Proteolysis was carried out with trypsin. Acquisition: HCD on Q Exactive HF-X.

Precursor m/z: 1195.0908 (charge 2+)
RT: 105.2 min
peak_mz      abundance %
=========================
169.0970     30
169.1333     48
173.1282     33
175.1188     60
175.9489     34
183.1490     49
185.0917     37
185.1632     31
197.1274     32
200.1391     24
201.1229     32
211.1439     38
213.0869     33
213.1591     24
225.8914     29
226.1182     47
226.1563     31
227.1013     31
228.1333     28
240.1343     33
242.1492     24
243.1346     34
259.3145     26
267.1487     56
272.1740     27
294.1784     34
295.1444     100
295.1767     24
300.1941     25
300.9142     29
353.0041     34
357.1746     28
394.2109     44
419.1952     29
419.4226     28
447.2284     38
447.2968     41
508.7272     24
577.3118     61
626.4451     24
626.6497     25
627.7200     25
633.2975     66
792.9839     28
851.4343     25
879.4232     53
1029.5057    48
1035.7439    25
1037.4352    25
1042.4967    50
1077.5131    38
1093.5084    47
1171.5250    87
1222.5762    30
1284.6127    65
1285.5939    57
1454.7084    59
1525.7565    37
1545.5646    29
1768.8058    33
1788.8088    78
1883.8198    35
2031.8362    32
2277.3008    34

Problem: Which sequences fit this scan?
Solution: FFVLNNEAGLLEYFVNEQSR
Chance of being right: 99%

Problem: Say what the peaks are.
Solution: y1+ at 175.1188, y5+ at 633.2975, y7+ at 879.4232, y8+ at 1042.4967, y9+ at 1171.5250, y10+ at 1284.6127, y12+ at 1454.7084, y13+ at 1525.7565, b2+ at 295.1444, b3+ at 394.2109, a2+ at 267.1487, internal AGL at 242.1492

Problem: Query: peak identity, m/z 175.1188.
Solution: That's y1+ at m/z 175.1188, in other words the last residue (R), charge 1+.

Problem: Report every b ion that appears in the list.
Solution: b2 and b3.

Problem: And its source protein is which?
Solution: Oxysterol-binding protein-related protein 11 (OSBPL11, Q9BXB4), residues 79 to 98.

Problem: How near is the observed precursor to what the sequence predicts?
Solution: Taking 1195.0948 as the calculated m/z, the error equals -3.3 ppm.